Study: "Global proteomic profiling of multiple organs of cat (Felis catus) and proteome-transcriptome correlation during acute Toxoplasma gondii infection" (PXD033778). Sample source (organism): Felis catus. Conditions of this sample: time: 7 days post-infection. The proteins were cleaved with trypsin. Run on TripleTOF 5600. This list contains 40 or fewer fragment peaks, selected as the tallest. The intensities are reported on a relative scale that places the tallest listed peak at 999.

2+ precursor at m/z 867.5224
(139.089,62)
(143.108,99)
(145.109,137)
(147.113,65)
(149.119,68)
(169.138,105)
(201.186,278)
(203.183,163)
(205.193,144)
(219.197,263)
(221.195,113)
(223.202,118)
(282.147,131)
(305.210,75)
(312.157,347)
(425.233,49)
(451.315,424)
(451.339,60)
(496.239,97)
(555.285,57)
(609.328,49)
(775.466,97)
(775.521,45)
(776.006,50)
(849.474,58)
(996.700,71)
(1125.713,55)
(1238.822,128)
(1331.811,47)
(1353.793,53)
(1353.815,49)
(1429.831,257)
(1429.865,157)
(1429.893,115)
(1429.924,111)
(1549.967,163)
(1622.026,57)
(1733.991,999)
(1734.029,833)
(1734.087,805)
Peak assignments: y(1)+ +K(itraq8) (451.315), y(3)+ +LK(itraq8) (996.700), y(5)+ +LE (1238.822), y(8)+ +PVD (1549.967), b(3)+ +(ac)-AAP (282.147), b(5)+ +VD (496.239), b(6)+ +L (609.328), whole tag (305.210)
Top candidate: (ac)-AAPVDLELK(itraq8)K(itraq8)
Probability correct: 99%
Formula: C65[13C]14H136N18[15N]2O22
Calculated monoisotopic mass: 1733.0548 Da
Precursor mass error: -14.2 ppm
Measured neutral mass: 1733.030 Da
Stretches of unproven order: A1-A2, V4-D5, L8-K9